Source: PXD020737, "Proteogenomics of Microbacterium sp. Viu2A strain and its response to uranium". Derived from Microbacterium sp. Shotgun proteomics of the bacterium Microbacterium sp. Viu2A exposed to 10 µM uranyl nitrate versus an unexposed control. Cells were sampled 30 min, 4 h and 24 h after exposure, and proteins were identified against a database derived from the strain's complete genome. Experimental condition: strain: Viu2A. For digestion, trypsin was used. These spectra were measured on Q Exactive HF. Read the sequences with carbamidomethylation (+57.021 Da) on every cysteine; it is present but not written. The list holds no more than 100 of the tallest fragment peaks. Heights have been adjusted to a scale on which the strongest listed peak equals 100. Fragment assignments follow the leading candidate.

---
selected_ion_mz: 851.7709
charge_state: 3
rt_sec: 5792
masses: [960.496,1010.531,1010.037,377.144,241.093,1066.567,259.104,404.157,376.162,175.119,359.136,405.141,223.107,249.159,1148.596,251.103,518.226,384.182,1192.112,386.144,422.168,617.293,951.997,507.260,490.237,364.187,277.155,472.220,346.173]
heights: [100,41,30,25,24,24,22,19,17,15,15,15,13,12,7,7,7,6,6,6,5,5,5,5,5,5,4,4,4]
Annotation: 175.119 = y1 +R | 960.496 = y17^2+ | 1010.037 = y18^2+ +V | 1066.567 = y19^2+ +I | 259.104 = b3 +GNS | 422.168 = b4 +Y | 241.093 = b3-H2O | 404.157 = b4-H2O | 405.141 = b4-NH3 | 518.226 = b5-NH3 | 617.293 = b6-NH3 | 223.107 = internal-SY-CO | 249.159 = internal-YI-CO | 251.103 = internal-SY | 277.155 = internal-YI | 364.187 = internal-SYI | 1010.531 = y18^2+ iso1
Possible sequences:
1. GNSYIVPTANLAYIELGTEESRR 60%
2. another sequence or form 40%